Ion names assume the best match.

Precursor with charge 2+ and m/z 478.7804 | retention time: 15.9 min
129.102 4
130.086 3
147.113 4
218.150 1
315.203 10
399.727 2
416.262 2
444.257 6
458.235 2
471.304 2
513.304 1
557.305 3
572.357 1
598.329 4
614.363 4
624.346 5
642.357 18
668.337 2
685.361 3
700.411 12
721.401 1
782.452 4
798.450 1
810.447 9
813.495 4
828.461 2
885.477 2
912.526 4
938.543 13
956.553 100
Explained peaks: p at 956.553 | b6 at 642.357 | y3 at 315.203 | b8 at 810.447 | b4 at 444.257 | b6-18 at 624.346 | a8 at 782.452 | a6 at 614.363 | y1 at 147.113 | y1-18 at 129.102 | y1-17 at 130.086 | a4 at 416.262 | y2 at 218.150 | y5 at 513.304 | b7-18 at 721.401
Possible identities: {"RSTVPTPAK": "99%"}
Mods: none; Precursor error: +1.2 ppm; Backbone bonds with an ion: 4 of 8; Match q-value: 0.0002; Protein match: Neuroepithelial cell-transforming gene 1 protein (NET1, Q7Z628); Taxon: Homo sapiens; Neutral mass: 955.546 Da; Order not fixed by the main ion series: R1-V4, P5-T6

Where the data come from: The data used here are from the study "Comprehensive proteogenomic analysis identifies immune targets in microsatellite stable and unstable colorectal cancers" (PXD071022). Material from Homo sapiens was analysed. Sample details: material: primary tumor tissue (colon); clinical group: colorectal adenocarcinoma; extract: HLA class I peptides (W6/32 immunoprecipitation). No enzymatic digestion preceded the measurement of these peptides. Instrument of acquisition: Orbitrap Ascend.